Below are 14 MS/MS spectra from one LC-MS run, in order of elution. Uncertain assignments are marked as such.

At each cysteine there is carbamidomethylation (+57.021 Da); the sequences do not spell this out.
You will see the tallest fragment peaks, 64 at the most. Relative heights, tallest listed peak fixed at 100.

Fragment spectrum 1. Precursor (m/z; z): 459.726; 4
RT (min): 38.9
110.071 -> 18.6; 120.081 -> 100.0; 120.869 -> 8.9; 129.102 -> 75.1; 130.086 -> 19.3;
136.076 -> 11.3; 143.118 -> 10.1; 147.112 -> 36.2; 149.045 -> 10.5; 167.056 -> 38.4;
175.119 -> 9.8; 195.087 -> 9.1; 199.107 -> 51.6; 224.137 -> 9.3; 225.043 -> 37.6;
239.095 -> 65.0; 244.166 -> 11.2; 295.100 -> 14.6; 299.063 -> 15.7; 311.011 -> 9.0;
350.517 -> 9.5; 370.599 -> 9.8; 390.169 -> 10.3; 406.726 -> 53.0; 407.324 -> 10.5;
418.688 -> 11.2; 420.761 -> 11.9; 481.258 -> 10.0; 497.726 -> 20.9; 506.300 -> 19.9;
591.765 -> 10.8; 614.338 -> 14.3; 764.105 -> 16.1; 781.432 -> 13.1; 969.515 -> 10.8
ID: KYTLFSTSAEGHNHSR selected as M+1 [fairly high, 85%]; none of these [very low, 15%]
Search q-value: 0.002
Ion assignments: 110.071 immonium H, 120.081 immonium F, 136.076 immonium Y, 175.119 y1, 418.688 y7^2, 497.726 y9^2, 506.300 b4, 591.765 y11^2

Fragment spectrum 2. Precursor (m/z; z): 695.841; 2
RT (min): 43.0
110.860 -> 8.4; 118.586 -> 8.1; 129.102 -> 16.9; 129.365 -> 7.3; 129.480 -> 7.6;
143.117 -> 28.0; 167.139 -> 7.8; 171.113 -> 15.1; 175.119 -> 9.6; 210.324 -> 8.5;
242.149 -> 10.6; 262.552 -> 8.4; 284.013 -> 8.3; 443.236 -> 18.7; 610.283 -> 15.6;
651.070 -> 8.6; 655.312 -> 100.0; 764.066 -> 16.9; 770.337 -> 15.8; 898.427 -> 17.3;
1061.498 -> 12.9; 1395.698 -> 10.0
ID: GLASYKDPDNPGR selected as M+1 [high, 99%]
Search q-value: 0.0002
Ion assignments: 143.117 a2, 171.113 b2, 175.119 y1, 242.149 b3, 443.236 y4, 610.283 y11^2, 655.312 y6, 770.337 y7, 898.427 y8, 1061.498 b10

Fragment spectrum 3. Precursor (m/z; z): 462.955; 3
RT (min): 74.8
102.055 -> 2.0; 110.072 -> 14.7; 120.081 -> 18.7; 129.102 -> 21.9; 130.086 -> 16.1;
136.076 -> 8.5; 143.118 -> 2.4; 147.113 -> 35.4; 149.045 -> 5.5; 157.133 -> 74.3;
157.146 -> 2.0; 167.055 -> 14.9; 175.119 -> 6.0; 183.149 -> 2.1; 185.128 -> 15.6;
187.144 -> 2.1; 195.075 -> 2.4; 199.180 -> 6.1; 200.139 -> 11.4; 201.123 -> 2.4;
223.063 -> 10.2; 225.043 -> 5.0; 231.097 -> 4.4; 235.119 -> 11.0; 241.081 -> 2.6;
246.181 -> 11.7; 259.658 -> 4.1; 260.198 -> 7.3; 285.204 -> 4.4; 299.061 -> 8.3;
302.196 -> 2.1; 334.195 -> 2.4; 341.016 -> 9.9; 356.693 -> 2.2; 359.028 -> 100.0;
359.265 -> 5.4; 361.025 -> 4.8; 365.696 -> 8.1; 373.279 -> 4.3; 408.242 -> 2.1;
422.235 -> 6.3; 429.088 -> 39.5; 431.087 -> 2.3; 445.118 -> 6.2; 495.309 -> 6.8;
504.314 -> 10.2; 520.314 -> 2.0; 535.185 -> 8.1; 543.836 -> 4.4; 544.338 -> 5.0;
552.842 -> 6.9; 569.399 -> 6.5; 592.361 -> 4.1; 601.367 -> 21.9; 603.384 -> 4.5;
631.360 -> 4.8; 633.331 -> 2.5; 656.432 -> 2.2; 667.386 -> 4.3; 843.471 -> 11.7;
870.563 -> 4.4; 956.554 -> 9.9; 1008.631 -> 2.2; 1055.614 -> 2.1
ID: ALPPHTLSPILVK selected as M+1 [high, 99%]
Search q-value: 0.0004
Ion assignments: 110.072 immonium H, 129.102 y1-H2O, 130.086 y1-NH3, 147.113 y1, 157.133 a2, 185.128 b2, 246.181 y2, 285.204 y5^2, 359.265 y3, 495.309 y9-H2O^2, 504.314 y9^2, 543.836 y10-H2O^2, 544.338 y10-H2O^2 13C, 552.842 y10^2, 569.399 y5, 592.361 y11-H2O^2, 601.367 y11^2, 633.331 internal PPHTLS, 656.432 y6, 870.563 y8

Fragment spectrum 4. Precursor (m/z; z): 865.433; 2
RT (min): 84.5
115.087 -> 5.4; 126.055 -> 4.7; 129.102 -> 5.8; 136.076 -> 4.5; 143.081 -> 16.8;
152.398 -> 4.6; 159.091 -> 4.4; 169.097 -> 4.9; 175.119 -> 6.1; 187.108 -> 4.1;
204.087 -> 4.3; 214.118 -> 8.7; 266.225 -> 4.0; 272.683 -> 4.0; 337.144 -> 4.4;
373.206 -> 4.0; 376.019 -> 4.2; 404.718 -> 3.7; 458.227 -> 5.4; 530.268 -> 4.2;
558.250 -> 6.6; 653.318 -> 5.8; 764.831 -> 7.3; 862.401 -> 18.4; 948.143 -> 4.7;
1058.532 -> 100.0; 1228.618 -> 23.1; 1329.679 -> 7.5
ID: AAAADTGLPVGECEVLR selected as M+1 [high, 99%]
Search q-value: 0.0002
Ion assignments: 115.087 a2, 143.081 b2, 175.119 y1, 214.118 b3, 558.250 b7, 653.318 b8-H2O, 862.401 y7, 1058.532 y9, 1228.618 y11, 1329.679 y12

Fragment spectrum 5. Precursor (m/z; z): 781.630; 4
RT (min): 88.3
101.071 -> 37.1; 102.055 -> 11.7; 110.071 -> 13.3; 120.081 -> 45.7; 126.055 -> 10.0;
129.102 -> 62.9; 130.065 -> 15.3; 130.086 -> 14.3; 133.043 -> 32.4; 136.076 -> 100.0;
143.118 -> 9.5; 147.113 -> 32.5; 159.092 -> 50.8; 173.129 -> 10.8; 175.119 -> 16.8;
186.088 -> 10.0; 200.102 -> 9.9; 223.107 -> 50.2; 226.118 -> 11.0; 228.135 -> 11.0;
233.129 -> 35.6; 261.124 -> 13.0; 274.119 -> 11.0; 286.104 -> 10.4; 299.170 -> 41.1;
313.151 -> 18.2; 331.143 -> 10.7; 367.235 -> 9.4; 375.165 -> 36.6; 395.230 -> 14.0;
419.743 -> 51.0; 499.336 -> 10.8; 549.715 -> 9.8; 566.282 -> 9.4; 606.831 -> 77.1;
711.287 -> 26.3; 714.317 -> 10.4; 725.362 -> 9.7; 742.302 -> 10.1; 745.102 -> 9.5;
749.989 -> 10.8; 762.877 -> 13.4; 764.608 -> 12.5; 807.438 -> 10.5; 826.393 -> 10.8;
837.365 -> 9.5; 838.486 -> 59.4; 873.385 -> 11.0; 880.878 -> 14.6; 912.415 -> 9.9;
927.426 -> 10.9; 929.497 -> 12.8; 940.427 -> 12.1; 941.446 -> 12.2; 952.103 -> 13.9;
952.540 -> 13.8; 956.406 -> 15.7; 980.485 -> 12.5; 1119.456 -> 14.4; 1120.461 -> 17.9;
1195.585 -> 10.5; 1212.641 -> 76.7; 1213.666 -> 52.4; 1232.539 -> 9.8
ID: QGLLYAYHDGACCSLSIPYNPQNPVRK selected as M+2 [fairly high, 90%]
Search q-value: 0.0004
Ion assignments: 101.071 a1, 110.071 immonium H, 129.102 y1-H2O, 130.086 y1-NH3, 133.043 immonium C(cam), 136.076 immonium Y, 147.113 y1, 186.088 b2, 299.170 b3, 375.165 internal PYN, 395.230 b4-NH3, 419.743 y7^2, 499.336 y4, 606.831 y10^2, 714.317 internal PYNPQN, 838.486 y7, 952.540 y8, 1212.641 y10

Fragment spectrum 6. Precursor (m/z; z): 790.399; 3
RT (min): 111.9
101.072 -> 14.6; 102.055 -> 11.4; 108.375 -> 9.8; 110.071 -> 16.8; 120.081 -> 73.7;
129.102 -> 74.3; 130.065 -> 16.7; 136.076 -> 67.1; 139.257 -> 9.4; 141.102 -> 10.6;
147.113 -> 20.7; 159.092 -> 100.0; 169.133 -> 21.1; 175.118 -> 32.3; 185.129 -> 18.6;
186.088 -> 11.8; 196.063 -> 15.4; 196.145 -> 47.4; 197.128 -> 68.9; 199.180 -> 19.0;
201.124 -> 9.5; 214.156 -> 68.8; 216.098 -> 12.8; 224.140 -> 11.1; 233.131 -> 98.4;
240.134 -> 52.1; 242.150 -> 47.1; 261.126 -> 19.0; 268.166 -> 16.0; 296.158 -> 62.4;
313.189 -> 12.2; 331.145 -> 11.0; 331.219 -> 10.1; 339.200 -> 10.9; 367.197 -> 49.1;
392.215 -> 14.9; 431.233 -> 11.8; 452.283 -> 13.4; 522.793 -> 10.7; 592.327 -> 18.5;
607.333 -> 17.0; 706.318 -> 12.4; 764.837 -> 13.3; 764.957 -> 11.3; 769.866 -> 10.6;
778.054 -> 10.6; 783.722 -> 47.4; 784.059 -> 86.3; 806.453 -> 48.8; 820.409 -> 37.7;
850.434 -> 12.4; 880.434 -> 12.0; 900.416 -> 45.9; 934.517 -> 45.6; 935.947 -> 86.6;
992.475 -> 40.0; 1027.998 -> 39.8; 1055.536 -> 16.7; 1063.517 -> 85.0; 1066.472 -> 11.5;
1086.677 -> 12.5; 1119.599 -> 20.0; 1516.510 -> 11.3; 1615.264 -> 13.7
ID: QLAALACGLFVESEGVDFERR selected as M+2 [fairly high, 90%]
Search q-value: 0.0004
Ion assignments: 101.072 a1, 102.055 immonium E, 120.081 immonium F, 175.118 y1, 185.129 internal LA, 214.156 a2, 224.140 b2-H2O, 242.150 b2, 296.158 b3-NH3, 313.189 b3, 331.219 y2, 367.197 b4-NH3, 607.333 y4, 783.722 precursor-H2O^3, 784.059 precursor-NH3^3, 820.409 y14^2, 900.416 y15^2, 935.947 y16^2, 992.475 y17^2, 1027.998 y18^2, 1063.517 y19^2

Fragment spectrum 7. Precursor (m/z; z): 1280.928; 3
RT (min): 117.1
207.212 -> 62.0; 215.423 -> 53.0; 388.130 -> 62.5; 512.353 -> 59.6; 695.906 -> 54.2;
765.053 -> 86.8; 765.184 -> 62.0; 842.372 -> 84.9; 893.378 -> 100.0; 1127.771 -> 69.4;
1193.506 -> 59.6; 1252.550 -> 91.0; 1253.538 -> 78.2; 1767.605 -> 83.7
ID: VADAFSPASVDNQLNAQLAAGNPGYNPYVECQDSVR selected as M+3 [very low, 20%]; VADAFSPASVDNQLNAQLAAGN[Deamidated]PGYNPYVECQDSVR selected as M+2 [very low, 10%]; VADAFSPASVDN[Deamidated]QLNAQLAAGNPGYNPYVECQDSVR selected as M+2 [very low, 10%]; VADAFSPASVDNQLN[Deamidated]AQLAAGNPGYNPYVECQDSVR selected as M+2 [very low, 10%]; none of these [low, 50%]
The extra dalton could be deamidation or an isotope peak.
Ion assignments (first sequence): 842.372 y14^2, 893.378 y7, 1252.550 y10

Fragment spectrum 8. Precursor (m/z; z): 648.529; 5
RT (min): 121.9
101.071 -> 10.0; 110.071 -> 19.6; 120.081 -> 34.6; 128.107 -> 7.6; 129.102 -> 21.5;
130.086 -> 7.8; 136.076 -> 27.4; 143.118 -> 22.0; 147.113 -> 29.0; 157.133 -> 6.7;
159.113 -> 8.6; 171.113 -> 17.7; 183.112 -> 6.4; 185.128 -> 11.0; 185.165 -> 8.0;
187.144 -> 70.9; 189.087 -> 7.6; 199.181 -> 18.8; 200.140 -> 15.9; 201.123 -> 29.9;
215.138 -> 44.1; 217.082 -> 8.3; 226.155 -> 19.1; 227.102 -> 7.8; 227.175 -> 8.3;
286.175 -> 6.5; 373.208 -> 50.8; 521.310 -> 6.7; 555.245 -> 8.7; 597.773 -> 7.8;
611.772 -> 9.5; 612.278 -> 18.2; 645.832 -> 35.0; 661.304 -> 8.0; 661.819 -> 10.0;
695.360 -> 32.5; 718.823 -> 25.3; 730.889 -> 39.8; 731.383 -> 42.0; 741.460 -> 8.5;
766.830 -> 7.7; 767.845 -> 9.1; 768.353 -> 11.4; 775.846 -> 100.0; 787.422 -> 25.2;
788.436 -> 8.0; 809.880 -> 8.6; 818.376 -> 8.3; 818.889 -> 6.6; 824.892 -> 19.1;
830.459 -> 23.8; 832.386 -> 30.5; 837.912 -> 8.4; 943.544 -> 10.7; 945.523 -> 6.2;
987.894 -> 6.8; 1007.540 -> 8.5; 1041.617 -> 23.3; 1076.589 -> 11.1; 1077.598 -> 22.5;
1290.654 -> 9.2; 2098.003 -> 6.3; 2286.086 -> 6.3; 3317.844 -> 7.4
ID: IGHTGM[Oxidation]ETEHIVDNILAVSEMLSEKLPEK selected as M+2 [high, 98%]
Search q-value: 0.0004
Ion assignments: 110.071 immonium H, 129.102 y1-H2O, 130.086 y1-NH3, 143.118 a2, 147.113 y1, 157.133 internal LA-CO, 171.113 b2, 183.112 internal LS-H2O, 185.128 internal LA, 189.087 internal SE-CO, 199.181 internal IL-CO, 201.123 internal LS, 217.082 internal SE, 227.102 internal PE, 227.175 internal IL, 373.208 y3, 555.245 b10^2, 611.772 b11^2, 612.278 b11^2 13C, 645.832 y11^2, 661.304 b12^2, 695.360 y12^2, 718.823 b13^2, 730.889 y13^2, 766.830 b14-H2O^2, 775.846 b14^2, 787.422 y14^2, 830.459 y7, 832.386 b15^2, 943.544 y8, 1290.654 y11

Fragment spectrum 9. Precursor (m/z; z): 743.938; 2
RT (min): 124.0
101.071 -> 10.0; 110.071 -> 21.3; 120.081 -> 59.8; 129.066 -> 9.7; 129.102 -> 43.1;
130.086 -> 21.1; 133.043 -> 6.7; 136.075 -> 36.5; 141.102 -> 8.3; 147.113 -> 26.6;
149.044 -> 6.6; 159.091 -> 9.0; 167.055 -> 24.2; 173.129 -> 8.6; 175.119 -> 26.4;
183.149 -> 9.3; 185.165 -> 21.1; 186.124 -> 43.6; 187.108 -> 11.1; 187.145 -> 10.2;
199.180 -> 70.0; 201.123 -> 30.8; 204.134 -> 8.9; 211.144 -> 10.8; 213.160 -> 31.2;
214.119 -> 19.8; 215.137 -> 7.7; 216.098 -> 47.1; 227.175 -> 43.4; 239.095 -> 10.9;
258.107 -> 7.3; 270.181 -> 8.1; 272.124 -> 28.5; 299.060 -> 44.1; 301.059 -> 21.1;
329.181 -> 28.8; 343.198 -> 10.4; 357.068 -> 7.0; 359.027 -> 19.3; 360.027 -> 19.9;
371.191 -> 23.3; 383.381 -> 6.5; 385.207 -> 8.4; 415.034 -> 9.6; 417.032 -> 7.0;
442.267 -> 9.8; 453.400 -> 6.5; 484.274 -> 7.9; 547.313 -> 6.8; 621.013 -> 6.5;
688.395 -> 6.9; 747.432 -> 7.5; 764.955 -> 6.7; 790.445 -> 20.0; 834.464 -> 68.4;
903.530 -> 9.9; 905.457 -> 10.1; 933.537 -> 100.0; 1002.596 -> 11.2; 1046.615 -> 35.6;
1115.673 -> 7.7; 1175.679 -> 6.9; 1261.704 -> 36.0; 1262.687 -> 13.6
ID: VGDVIVLGMITQLK selected as M+1 [fairly high, 90%]
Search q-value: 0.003
Ion assignments: 101.071 immonium Q, 129.102 a2, 130.086 y1-NH3, 147.113 y1, 272.124 b3, 343.198 a4, 371.191 b4, 484.274 b5, 790.445 y7, 903.530 y8, 1002.596 y9, 1115.673 y10

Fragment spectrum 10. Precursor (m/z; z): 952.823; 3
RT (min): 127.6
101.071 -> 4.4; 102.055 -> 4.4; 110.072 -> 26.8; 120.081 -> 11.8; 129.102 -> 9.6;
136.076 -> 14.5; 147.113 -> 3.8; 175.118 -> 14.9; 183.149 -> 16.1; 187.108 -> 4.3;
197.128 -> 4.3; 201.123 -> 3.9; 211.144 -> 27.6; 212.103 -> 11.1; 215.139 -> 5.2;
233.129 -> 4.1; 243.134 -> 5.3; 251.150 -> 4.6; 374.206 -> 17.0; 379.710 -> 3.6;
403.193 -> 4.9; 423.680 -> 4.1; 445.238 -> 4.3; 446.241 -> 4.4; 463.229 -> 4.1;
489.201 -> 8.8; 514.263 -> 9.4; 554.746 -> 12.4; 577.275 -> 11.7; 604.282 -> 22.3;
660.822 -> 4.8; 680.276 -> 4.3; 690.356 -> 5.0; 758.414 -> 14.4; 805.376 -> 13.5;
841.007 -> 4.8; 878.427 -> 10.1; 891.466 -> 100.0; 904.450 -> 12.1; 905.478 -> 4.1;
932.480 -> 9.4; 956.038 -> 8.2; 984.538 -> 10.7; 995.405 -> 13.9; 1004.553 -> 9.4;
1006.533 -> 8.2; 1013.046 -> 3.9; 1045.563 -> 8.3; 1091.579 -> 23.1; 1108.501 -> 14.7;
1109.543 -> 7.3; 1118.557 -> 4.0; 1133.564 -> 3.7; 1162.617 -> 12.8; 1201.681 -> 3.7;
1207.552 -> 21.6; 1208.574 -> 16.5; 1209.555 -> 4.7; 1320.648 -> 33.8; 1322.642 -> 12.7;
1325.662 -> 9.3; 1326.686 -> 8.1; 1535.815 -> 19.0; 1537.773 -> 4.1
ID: HLPDGCPSMLVLPLYASLPYSQQLR selected as M+1 [high, 99%]
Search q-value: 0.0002
Ion assignments: 101.071 immonium Q, 110.072 immonium H, 136.076 immonium Y, 175.118 y1, 183.149 internal LP-CO, 201.123 internal SL, 211.144 internal LP, 251.150 b2, 374.206 internal PLY, 423.680 b8-H2O^2, 446.241 y7^2, 463.229 b4, 489.201 b9-H2O^2, 554.746 b10^2, 604.282 b11^2, 660.822 b12^2, 680.276 b6, 891.466 y7, 995.405 b9, 1004.553 y8, 1091.579 y9, 1108.501 b10, 1162.617 y10, 1207.552 b11, 1320.648 b12, 1325.662 y11, 1535.815 y13

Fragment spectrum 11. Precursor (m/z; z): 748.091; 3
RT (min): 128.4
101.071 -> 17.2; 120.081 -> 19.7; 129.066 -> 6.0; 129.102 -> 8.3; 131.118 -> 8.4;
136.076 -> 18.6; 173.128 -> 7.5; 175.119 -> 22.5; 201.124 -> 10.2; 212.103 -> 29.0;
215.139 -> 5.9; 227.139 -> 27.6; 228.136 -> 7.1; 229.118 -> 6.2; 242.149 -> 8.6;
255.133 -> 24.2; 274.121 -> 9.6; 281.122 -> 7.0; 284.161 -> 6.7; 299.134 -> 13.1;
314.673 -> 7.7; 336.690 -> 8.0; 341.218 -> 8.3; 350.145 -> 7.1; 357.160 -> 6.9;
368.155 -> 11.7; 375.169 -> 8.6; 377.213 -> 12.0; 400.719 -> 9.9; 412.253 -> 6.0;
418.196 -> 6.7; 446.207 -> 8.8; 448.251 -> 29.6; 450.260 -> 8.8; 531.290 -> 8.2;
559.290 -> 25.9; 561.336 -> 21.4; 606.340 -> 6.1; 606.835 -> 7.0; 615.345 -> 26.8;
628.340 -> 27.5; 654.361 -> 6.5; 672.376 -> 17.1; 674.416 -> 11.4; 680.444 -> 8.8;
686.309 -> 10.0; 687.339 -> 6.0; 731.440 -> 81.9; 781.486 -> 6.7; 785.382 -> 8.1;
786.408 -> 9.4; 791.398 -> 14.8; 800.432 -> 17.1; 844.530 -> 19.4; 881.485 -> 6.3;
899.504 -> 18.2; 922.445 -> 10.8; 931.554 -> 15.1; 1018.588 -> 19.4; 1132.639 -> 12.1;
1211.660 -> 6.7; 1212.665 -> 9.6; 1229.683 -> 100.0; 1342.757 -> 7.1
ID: LCTLALQVLPNSSIGLLATTR selected as M+1 [high, 99%]
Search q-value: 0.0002
Ion assignments: 101.071 immonium Q, 173.128 internal SI-CO, 175.119 y1, 201.124 internal SI, 212.103 internal PN, 215.139 internal TL, 228.136 internal QV, 242.149 internal LQ, 274.121 b2, 281.122 internal PNS-H2O, 299.134 internal PNS, 341.218 internal LQV, 357.160 b3-H2O, 375.169 b3, 377.213 y3, 412.253 internal ALQV, 446.207 internal CTLA, 448.251 y4, 559.290 b5, 561.336 y5, 606.340 y12-H2O^2, 606.835 y12-NH3^2, 615.345 y12^2, 654.361 b6-H2O, 672.376 b6, 674.416 y6, 731.440 y7, 800.432 b7, 844.530 y8, 881.485 b8-H2O, 899.504 b8, 931.554 y9, 1018.588 y10, 1132.639 y11, 1212.665 y12-NH3, 1229.683 y12, 1342.757 y13

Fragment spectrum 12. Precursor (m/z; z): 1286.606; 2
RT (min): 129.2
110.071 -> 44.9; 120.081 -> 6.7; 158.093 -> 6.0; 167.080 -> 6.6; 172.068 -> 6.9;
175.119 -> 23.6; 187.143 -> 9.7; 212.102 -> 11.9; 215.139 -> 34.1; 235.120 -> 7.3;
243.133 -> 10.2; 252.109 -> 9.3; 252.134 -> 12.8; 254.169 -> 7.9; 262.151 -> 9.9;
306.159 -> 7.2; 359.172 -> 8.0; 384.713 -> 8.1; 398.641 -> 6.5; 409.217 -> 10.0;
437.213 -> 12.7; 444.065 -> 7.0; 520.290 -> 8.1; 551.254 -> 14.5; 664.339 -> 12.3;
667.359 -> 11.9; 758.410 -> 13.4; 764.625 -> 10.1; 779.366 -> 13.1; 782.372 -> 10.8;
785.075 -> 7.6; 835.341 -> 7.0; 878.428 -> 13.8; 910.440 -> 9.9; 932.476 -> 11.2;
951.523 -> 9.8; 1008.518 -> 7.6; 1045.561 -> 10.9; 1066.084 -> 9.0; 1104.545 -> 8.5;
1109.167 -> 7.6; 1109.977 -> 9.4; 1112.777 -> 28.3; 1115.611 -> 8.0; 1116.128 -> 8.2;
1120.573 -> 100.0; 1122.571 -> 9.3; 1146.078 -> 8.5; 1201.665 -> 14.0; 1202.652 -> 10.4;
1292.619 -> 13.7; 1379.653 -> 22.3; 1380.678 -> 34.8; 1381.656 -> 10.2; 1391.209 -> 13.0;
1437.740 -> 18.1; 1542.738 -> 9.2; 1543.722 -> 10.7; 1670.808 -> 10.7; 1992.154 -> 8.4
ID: TILEGN[Deamidated]CIQYSGDPLQDFTLMR [medium, 65%]; TILEGNCIQ[Deamidated]YSGDPLQDFTLMR [very low, 10%]; TILEGNCIQYSGDPLQDFTLMR selected as M+1 [very low, 10%]
The extra dalton could be deamidation or an isotope peak.
Ion assignments (first sequence): 120.081 immonium F, 158.093 y1-NH3, 175.119 y1, 187.143 a2, 215.139 b2, 306.159 y2, 520.290 y4, 667.359 y5, 782.372 y6, 910.440 y7, 1120.573 y9, 1292.619 y11, 1379.653 y12, 1542.738 y13, 1670.808 y14

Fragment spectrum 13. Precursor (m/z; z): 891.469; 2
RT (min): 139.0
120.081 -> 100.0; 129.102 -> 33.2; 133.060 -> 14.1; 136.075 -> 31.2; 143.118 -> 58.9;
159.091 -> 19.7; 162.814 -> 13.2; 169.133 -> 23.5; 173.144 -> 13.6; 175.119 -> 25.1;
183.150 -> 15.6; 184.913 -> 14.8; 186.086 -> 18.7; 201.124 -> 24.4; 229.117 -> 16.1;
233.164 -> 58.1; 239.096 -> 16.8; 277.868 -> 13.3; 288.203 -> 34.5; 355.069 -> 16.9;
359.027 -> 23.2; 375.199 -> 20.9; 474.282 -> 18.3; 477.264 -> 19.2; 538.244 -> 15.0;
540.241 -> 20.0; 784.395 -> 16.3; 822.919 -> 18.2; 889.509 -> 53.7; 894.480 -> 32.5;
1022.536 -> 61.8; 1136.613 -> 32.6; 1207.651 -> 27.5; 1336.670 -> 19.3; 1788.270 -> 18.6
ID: FLNAEALQ[Deamidated]SYVAWLR [very low, 25%]; FLNAEALQSYVAWLR selected as M+1 [very low, 5%]; none of these [medium, 70%]
The extra dalton could be deamidation or an isotope peak.
Ion assignments (first sequence): 120.081 immonium F, 136.075 immonium Y, 159.091 immonium W, 175.119 y1, 186.086 internal NA, 233.164 a2, 288.203 y2, 375.199 b3, 474.282 y3, 894.480 y7, 1136.613 y9, 1207.651 y10, 1336.670 y11

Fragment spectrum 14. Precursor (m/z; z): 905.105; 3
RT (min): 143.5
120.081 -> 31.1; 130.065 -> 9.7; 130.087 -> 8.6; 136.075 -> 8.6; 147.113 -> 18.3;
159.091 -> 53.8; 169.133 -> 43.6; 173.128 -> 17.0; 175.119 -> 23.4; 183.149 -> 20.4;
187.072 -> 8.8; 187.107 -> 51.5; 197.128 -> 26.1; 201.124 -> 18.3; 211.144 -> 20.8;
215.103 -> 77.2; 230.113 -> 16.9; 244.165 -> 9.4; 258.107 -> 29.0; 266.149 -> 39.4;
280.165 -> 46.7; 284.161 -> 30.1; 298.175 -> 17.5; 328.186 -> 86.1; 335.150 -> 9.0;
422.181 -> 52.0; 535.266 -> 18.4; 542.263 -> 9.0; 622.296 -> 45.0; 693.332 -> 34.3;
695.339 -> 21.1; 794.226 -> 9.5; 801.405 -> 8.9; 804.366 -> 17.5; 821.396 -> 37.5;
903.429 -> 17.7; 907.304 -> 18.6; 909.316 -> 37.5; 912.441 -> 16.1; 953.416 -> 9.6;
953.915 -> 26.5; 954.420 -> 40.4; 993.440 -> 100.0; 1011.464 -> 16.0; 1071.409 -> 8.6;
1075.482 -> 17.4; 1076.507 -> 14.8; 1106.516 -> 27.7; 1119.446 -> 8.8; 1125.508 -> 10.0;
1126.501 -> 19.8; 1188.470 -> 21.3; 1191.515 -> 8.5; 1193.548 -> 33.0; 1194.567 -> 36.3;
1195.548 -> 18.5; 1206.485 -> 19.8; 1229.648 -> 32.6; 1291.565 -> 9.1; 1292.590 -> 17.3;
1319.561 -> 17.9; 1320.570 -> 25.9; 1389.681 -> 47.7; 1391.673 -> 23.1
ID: SSGEPAQDSPDWLIGEDWALLQAVK selected as M+1 [very low, 35%]; HYRSARVETPSHPGGVSEEFWER [very low, 20%]; SSGEPAQ[Deamidated]DSPDWLIGEDWALLQAVK [very low, 10%]; none of these [very low, 35%]
Ion assignments (first sequence): 130.087 y1-NH3, 147.113 y1, 159.091 immonium W, 1071.409 b11, 1229.648 y11

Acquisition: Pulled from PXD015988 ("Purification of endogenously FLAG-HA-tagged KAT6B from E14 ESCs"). The sample was obtained from Mus musculus. Sample details: strain: E14 embryonic stem cells; material: nuclear extract; genotype: endogenous N-terminal FLAG-HA-tagged Kat6b; treatment: FLAG affinity purification, bait KAT6B; extract: anti-FLAG pull-down eluate, in-gel trypsin digest. Protease: trypsin. Note that the data were acquired on Orbitrap Fusion Lumos with HCD fragmentation.